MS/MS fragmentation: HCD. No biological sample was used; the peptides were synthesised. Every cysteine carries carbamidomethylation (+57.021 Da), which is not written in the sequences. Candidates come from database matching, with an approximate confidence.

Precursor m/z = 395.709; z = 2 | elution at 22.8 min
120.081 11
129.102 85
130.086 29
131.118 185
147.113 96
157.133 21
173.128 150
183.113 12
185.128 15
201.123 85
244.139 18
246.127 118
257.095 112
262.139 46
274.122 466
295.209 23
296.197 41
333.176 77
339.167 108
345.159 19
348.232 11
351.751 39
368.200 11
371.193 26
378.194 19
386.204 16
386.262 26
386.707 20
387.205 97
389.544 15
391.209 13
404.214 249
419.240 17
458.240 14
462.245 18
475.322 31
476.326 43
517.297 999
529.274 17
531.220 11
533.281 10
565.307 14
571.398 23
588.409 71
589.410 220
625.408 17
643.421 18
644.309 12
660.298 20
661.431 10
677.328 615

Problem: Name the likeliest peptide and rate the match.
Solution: LCLAADK
Est. probability: 99%

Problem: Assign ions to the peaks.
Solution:
y1 +K: 147.113
y2 +D: 262.139
y3 +A: 333.176
y4 +A: 404.214
y5 +L: 517.297
y6 +C: 677.328
y6 2+: 339.167
b2 +LC: 274.122
b3 +L: 387.205
b4 +A: 458.240
b5 +A: 529.274
b6 +D: 644.309
y1-H2O: 129.102
y1-NH3: 130.086
y4-H2O: 386.204
y6-NH3: 660.298
a2: 246.127
precursor-H2O 2+: 386.707
internal-LA-CO: 157.133
internal-LA: 185.128
internal-CLA: 345.159
internal-LAAD: 371.193